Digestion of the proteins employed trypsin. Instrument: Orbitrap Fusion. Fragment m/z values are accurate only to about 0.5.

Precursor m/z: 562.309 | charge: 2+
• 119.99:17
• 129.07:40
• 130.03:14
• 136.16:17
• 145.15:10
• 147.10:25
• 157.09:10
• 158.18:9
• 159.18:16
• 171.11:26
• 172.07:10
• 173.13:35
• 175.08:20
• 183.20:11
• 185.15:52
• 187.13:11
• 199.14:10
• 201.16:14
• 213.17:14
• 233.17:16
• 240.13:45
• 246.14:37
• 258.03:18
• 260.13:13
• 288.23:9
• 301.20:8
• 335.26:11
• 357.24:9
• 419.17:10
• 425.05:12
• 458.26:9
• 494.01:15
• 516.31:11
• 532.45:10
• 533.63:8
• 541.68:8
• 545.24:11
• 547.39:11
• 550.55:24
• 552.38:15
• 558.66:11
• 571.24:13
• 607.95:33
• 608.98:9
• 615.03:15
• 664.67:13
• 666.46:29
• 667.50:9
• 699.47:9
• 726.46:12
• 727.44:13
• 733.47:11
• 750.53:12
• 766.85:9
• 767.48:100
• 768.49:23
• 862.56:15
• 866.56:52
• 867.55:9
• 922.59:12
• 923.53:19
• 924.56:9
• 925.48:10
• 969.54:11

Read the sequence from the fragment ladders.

With a charge of 2+, the precursor at m/z 562.309 amounts to 1122.603 Da as a neutral molecule.

y series, read from the C-terminus, starting from water plus a proton (19.018):
y1 175.08: +156.06 = R
y2 288.23: +113.15 = L/I
y4 552.38: +264.15 = a mass that would fit T + Y
y5 666.46: +114.08 = N
y6 767.48: +101.02 = T
y7 866.56: +99.08 = V
Step from the final y ion to the whole peptide (MH+): 257.05 = a mass that would fit A + W, or C(+57.02) + P, or E + K/Q, or R + T

The b ions, taken from the N-terminus, build up from a proton (1.007):
b2 145.15: +144.14 = a mass that would fit G + S
b4 357.24: +212.09 = a mass that would fit D + P, or L/I + V
b5 458.26: +101.02 = T

From b 145.15, y 866.56 and the neutral mass: 112.91 = L/I

Reading, N- to C-terminus: [144.14]LVTN[264.15]LR (unresolved stretches are given as masses). Any L could be I.

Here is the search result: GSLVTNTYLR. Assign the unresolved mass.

The gap of 144.14 is GS, calculated 144.053.
The gap of 264.15 is TY, calculated 264.111.
The whole peptide comes to 1122.603 Da, against 1122.603 measured.

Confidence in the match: high
Identified fragments: 136.16 is immonium Y, 145.15 is b2, 175.08 is y1, 240.13 is b3-H2O, 288.23 is y2, 357.24 is b4, 458.26 is b5, 552.38 is y4, 666.46 is y5, 667.50 is y5 isotope, 767.48 is y6, 768.49 is y6 isotope, 866.56 is y7, 867.55 is y7 isotope